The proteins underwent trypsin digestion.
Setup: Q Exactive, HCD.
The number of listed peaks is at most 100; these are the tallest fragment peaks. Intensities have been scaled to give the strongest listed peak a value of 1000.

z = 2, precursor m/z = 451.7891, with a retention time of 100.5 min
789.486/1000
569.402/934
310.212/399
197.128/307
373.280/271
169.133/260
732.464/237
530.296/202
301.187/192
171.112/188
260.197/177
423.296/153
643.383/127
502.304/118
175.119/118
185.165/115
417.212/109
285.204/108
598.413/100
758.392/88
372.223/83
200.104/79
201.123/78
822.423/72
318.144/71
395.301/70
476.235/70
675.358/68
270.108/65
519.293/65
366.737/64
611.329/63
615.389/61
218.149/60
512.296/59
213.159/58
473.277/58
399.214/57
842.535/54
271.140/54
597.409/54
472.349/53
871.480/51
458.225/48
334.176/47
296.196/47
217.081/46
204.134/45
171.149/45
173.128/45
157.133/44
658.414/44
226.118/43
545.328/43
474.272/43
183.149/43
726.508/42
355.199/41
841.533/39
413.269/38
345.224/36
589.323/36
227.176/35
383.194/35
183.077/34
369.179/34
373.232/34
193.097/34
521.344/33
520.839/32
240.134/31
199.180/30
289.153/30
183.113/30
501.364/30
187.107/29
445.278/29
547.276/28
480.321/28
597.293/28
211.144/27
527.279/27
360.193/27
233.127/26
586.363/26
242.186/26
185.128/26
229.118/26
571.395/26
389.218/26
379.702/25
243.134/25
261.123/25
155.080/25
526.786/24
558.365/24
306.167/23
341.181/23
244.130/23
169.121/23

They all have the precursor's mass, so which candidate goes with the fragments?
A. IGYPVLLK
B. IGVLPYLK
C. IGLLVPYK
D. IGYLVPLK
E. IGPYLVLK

Candidate A: IGYPVLLK. b and y ions matched to peaks: 12 for A, 7 for B, 4 for C, 9 for D and 7 for E.

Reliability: secure, 99%
Peaks accounted for:
ion	m/z
y2	260.20
y3	373.28
y4	472.35
y5	569.40
y5++	285.20
y6	732.46
y6++	366.74
y7	789.49
b2	171.11
b3	334.18
b5	530.30
b6	643.38
y2-H2O	242.19
a5	502.30
a6	615.39
internal PV-CO	169.13
internal VL-CO	185.17
internal PV	197.13
internal LL-CO	199.18
internal VL	213.16
internal LL	227.18
internal YP-CO	233.13
internal YP	261.12
internal PVL	310.21
internal GYP	318.14
internal YPV	360.19
internal GYPV	417.21
internal PVLL	423.30
internal YPVL	473.28